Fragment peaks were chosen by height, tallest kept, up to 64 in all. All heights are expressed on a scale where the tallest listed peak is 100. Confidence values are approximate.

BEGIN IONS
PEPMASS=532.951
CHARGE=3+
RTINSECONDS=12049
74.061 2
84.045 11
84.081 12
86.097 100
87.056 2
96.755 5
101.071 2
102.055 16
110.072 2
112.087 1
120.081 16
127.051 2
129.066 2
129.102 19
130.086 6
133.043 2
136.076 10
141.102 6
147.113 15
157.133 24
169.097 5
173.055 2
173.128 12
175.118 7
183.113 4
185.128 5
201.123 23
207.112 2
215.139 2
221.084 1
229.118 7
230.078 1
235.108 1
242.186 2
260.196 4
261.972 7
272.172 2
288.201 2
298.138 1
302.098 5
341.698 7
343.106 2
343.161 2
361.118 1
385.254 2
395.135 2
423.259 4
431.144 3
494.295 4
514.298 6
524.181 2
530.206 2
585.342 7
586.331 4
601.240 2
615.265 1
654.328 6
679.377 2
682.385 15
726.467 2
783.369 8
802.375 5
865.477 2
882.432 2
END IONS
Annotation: 84.045 -> E-H2O immonium; 84.081 -> K-NH3 immonium; 86.097 -> L/I immonium; 102.055 -> E immonium; 112.087 -> R-NH3 immonium; 133.043 -> C(cam) immonium; 175.118 -> y1; 242.186 -> b2; 272.172 -> y2; 298.138 -> PAE internal; 341.698 -> y6^2+; 385.254 -> y3; 514.298 -> y4; 585.342 -> y5; 654.328 -> b12-H2O^2+; 682.385 -> y6; 802.375 -> b7
Possible sequences:
1) LKLDGC(+57.02)DLPAELPR [99%]
Theoretical neutral mass: 1595.8341 Da
Cleavages seen: 8 of 13
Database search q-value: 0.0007
From protein: EH domain-containing protein (TRIADDRAFT_25492, B3RY77)
Observed mass: 1595.831 Da

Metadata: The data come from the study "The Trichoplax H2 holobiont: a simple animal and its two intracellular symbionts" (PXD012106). Species sampled: Trichoplax sp. H2. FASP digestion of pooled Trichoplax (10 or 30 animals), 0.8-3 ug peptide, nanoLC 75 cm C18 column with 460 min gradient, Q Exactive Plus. Experimental condition: material: whole animals. Enzyme used for proteolysis: trypsin. The experiment used HCD for fragmentation.